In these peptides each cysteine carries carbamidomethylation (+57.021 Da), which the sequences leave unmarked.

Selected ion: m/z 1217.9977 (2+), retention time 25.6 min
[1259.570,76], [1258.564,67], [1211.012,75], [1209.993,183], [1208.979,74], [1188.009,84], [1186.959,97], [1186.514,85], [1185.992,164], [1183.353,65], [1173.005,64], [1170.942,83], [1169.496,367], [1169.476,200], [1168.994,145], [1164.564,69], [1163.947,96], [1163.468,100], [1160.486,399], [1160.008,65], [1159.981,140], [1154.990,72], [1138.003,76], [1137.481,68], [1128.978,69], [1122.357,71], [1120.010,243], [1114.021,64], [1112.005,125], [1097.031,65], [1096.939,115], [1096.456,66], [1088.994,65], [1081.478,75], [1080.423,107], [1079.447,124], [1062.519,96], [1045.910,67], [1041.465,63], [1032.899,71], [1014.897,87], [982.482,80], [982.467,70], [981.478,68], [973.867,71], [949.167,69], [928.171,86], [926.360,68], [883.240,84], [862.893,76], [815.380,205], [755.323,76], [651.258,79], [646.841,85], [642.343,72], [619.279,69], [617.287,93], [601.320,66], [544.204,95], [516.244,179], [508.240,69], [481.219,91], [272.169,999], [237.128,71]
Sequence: M(ox)PTQSEEEKLS(ph)PS(ph)PTTEDPR, 0.90
Theoretical neutral mass: 2433.9648 Da
Mass error: +6.6 ppm
Matched intensity: 38%
Protein match: Metastasis-associated protein MTA3 (MTA3, Q9BTC8)
Order not fixed by the main ion series: M1-S11, P12-S13, P14-T15, E17-D18, P19-R20
Identified fragments: y(2) at 272.169, y(4) at 516.244, b(5)-NH3 at 544.204, y(5) at 617.287, b(7)-CH4SO at 755.323, y(7) at 815.380, y(9)-H3PO4 at 981.478, y(9)-H3PO4 13C at 982.482, y(9) at 1079.447, precursor-H3PO4^2 at 1168.994, precursor-H3PO4^2 13C at 1169.496, precursor-CH4SO^2 at 1185.992, precursor-H2O^2 at 1208.979, b(11)-H3PO4 at 1258.564, b(11)-H3PO4 13C at 1259.570

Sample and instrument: The sample was obtained from Homo sapiens. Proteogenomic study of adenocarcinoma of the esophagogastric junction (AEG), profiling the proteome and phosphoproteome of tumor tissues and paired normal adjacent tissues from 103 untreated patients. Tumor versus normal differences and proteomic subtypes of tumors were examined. Proteins were proteolysed with trypsin. Mass spectrometer: autoflex.